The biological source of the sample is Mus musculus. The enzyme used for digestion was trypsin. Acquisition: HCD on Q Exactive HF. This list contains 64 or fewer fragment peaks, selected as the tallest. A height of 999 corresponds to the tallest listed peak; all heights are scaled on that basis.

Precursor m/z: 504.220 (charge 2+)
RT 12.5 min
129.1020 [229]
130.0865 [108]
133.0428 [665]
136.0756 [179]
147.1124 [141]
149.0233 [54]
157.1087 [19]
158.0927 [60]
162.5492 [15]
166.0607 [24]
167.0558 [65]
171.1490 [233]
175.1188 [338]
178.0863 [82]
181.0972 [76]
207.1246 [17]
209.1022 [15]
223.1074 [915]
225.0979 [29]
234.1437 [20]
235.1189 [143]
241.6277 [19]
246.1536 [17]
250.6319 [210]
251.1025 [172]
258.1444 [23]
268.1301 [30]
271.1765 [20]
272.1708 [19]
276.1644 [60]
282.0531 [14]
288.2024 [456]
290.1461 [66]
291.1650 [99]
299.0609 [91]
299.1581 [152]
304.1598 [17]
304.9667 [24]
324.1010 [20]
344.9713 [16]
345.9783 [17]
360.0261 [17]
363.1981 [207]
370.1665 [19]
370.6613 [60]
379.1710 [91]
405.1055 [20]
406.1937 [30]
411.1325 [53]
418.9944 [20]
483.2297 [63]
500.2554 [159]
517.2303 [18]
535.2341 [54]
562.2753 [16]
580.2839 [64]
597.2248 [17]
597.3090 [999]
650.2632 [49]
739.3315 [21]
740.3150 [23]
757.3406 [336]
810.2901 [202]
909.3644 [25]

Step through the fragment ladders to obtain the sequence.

The neutral mass is 1006.425 Da for the 2+ precursor at m/z 504.220.

The y-ion series, read from the C-terminus, with a start of 19.018 (water plus a proton):
y1 175.1188: +156.1010 = R
y2 276.1644: +101.0456 = T
y3 363.1981: +87.0337 = S
y4 500.2554: +137.0573 = H
y5 597.3090: +97.0536 = P
y6 757.3406: +160.0316 = C(+57.02)
The last y ion falls 250.09 short of MH+, which corresponds to a gap that could be S + Y

The b-ion series, read from the N-terminus, with a start of 1.007 (one proton):
b2 251.1025: +250.0952 = a gap that could be S + Y
b3 411.1325: +160.0300 = C(+57.02)

Result: (250.0952 Da)C[Carbamidomethyl]PHSTR, incomplete where a mass is shown.

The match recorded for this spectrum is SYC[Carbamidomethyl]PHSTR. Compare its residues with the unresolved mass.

Gap 250.0952 -> SY (250.095)
Whole peptide: calculated 1006.429 Da, measured 1006.425.

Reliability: 99%
Fragment ions: {"y1 +R": 175.1188, "y2 +T": 276.1644, "y3 +S": 363.1981, "y4 +H": 500.2554, "y4++": 250.6319, "y5 +P": 597.3090, "y5++": 299.1581, "y6 +C[Carbamidomethyl]": 757.3406, "y6++": 379.1710, "b2 +SY": 251.1025, "b3 +C[Carbamidomethyl]": 411.1325, "y1-H2O": 157.1087, "y1-NH3": 158.0927, "y4-NH3": 483.2297, "y4-H2O++": 241.6277, "y5-NH3": 580.2839, "y6-H2O": 739.3315, "y6-NH3": 740.3150, "y6-H2O++": 370.1665, "y6-NH3++": 370.6613, "a2": 223.1074, "int PH-CO": 207.1246, "int HS": 225.0979, "int PH": 235.1189, "int YC[Carbamidomethyl]": 324.1010, "imm(C(cam))": 133.0428, "imm(Y)": 136.0756}